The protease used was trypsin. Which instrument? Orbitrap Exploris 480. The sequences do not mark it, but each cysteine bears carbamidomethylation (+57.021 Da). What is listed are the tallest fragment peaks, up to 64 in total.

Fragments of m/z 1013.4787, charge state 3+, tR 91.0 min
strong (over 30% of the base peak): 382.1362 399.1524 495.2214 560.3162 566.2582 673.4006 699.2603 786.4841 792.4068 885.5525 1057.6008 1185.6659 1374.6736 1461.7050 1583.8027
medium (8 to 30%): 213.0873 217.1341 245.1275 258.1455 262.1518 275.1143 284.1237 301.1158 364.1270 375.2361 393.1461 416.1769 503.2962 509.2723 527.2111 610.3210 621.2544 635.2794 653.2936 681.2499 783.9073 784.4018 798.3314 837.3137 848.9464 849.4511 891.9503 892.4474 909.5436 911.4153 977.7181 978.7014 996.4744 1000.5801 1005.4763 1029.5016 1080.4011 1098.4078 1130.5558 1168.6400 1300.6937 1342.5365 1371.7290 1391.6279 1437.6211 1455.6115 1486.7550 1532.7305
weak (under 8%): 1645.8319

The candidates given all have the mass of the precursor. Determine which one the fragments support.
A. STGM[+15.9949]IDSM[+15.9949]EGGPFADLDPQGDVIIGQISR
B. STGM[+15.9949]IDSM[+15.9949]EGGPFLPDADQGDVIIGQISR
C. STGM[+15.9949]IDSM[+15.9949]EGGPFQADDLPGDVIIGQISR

Candidate B, STGM[+15.9949]IDSM[+15.9949]EGGPFLPDADQGDVIIGQISR.

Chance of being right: 99%
Fragment annotation:
* 213.0873 = internal PD
* 245.1275 = y2-17
* 262.1518 = y2
* 284.1237 = internal PDA
* 301.1158 = internal DQG
* 375.2361 = y3
* 393.1461 = b4
* 399.1524 = internal PDAD
* 503.2962 = y4
* 527.2111 = internal PDADQ
* 560.3162 = y5
* 621.2544 = b6
* 673.4006 = y6
* 786.4841 = y7
* 792.4068 = y15^2
* 837.3137 = b8-18
* 848.9464 = y16^2
* 849.4511 = y16^2 M+1
* 885.5525 = y8
* 1000.5801 = y9
* 1057.6008 = y10
* 1080.4011 = b11-18
* 1098.4078 = b11
* 1168.6400 = y11-17
* 1185.6659 = y11
* 1300.6937 = y12
* 1342.5365 = b13
* 1371.7290 = y13
* 1437.6211 = b14-18
* 1455.6115 = b14
* 1486.7550 = y14
* 1583.8027 = y15